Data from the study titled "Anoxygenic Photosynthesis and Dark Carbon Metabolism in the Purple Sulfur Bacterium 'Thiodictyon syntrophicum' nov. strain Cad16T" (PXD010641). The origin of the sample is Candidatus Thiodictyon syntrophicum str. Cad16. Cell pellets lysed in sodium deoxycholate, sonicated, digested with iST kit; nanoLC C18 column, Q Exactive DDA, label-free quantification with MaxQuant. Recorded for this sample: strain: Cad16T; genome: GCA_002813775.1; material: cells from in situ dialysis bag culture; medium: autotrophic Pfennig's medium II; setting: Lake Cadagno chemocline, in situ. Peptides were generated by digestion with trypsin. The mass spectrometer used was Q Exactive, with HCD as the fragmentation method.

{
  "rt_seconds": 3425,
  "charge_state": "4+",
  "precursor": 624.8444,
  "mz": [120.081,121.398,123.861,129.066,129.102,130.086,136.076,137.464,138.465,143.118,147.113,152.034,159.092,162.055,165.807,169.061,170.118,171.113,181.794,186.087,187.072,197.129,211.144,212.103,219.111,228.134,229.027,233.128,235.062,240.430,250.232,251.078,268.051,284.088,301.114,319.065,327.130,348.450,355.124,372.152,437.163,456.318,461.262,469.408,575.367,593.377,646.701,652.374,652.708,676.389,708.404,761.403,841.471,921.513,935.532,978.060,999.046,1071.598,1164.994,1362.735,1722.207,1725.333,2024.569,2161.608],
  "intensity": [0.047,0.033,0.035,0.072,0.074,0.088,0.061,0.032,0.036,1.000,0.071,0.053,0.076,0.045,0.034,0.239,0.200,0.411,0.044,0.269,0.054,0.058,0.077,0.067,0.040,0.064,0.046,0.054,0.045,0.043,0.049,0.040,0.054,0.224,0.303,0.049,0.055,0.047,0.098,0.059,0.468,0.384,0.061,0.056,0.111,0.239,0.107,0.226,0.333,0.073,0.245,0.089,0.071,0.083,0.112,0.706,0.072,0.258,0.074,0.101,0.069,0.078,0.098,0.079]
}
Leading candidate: AVGQDAPVQRPTLEVNLDHPLVK - probable, 90%
Modified residues: none
Chemical formula: C110H182N32O34
Calculated monoisotopic mass: 2495.3496 Da
Explained intensity: 55%
Cleavages seen: 8 of 22
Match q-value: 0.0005
Annotated peaks:
| m/z | ion |
|---|---|
| 129.102 | y1-H2O |
| 130.086 | y1-NH3 |
| 143.118 | a2 |
| 147.113 | y1 |
| 171.113 | b2 |
| 186.087 | int(GQ) |
| 187.072 | int(DA) |
| 197.129 | int(PV) |
| 211.144 | int(PL) |
| 228.134 | b3 |
| 301.114 | int(GQD) |
| 372.152 | int(GQDA) |
| 456.318 | y4 |
| 593.377 | y5 |
| 652.374 | y17³⁺ |
| 652.708 | y17³⁺ isotope |
| 708.404 | y6 |
| 935.532 | y8 |
| 978.060 | y17²⁺ |